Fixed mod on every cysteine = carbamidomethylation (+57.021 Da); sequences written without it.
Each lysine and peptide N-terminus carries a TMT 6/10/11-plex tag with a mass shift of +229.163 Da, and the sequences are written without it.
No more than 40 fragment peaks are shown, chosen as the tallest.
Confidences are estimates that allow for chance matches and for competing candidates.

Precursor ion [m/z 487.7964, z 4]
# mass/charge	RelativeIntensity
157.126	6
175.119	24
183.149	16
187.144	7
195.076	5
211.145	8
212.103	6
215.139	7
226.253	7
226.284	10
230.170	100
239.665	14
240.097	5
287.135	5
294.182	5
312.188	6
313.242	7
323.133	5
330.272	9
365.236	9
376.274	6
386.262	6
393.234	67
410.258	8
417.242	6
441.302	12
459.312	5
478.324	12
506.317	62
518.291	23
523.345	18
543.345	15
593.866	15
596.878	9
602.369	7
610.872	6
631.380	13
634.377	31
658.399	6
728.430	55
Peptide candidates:
  YIQQTKPLTLER | 99%
Modifications: only the fixed ones
Formula: C83[13C]8H152N20[15N]2O24
Mass error: +0.3 ppm
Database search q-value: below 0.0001
Protein match: Cleavage and polyadenylation specificity factor subunit 5 (NUDT21, O43809)
Position in protein: 24-35
Species: Homo sapiens
Residues whose order the peaks leave open: L10-E11
Peak assignments: 175.12 [y1] | 417.24 [y3] | 518.29 [y4] | 631.38 [y5] | 728.43 [y6] | 543.35 [y7++] | 593.87 [y8++] | 393.23 [b1] | 506.32 [b2] | 634.38 [b3] | 610.87 [b6++] | 287.14 [y2-NH3] | 602.37 [b6-NH3++] | 365.24 [a1] | 478.32 [a2] | 183.15 [internal PL-CO] | 187.14 [internal LT-CO] | 211.15 [internal PL] | 215.14 [internal LT] | 441.30 [internal TK-H2O] | 459.31 [internal TK] | 230.17 [intact tag]

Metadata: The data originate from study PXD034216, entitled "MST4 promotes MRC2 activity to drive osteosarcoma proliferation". In terms of species, the sample is from Homo sapiens. Experimental condition: strain: SaOS-2; material: osteosarcoma cells; tmt mix: MST4 overexpression and empty vector control, three replicates each. The proteins underwent trypsin digestion. The fragmentation method was HCD, and the measurements were made on Orbitrap Fusion.